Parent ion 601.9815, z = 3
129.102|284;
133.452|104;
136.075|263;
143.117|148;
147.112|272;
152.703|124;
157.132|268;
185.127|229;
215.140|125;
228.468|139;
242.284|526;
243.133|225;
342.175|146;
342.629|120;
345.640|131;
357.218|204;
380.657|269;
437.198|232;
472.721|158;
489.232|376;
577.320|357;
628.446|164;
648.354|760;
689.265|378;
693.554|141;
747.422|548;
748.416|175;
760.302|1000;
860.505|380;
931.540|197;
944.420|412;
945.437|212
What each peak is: y1 147.112, y5 577.320, y6 648.354, y7 747.422, y8 860.505, y9 931.540, b6 689.265, b7 760.302, b7(2+) 380.657, b8(2+) 437.198, b9 944.420, b9(2+) 472.721, y1-H2O 129.102, int. AL-CO 157.132, int. AL 185.127, int. IE-CO 215.140, int. IE 243.133, imm(Y) 136.075
Leading candidate: HADYMAALALVATSIEK
Certainty: 99%
Formula: C80H130N20O25S
Monoisotopic mass: 1802.9237 Da
Error: -0.6 ppm
Backbone bonds with an ion: 8 of 16
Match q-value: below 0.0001
Measured neutral mass: 1802.923 Da
Order not fixed by the main ion series: H1-A6, T13-E16

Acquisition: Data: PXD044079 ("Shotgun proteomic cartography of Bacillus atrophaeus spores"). Sample source (organism): Bacillus atrophaeus ATCC 9372. Experimental condition: strain: ATCC 9372; material: spores; extract: SDS-PAGE single band, trypsin digest. Cleavage enzyme: trypsin. Instrument = Q Exactive HF.